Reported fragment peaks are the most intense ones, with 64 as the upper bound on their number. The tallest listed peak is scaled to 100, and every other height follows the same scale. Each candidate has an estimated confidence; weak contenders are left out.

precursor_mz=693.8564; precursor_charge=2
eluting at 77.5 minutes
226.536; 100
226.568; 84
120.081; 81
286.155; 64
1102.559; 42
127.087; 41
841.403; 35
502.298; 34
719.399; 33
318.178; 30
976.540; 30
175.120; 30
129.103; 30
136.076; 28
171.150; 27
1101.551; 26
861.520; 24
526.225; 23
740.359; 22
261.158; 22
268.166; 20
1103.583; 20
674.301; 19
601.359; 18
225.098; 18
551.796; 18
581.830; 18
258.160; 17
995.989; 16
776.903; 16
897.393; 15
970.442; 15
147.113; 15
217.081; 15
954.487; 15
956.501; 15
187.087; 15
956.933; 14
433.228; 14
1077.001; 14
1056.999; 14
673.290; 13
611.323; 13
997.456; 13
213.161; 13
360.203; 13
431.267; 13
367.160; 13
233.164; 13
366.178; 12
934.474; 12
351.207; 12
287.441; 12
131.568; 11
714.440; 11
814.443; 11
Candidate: VWFITGTSSGFGK
Reliability: high, 99%
Modifications: none
Chemical formula: C66H95N15O18
Precursor mass error: +0.2 ppm
Matched intensity: 25%
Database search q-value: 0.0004
Precursor neutral mass: 1385.698 Da
Order taken from the database: V1-W2, G6-G10, F11-G12
Assignments:
120.08 → immonium F
129.10 → y1-H2O+
147.11 → y1+
258.16 → a2+
286.16 → b2+
351.21 → y3+
433.23 → b3+
740.36 → y8+
841.40 → y9+
954.49 → y10+
1101.55 → y11+

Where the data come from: Taxon: Fomitopsis pinicola. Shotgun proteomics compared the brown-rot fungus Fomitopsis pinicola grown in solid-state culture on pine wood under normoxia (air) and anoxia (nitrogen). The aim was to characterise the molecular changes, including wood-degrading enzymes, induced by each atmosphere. Enzyme: trypsin. MS used: Orbitrap Exploris 480.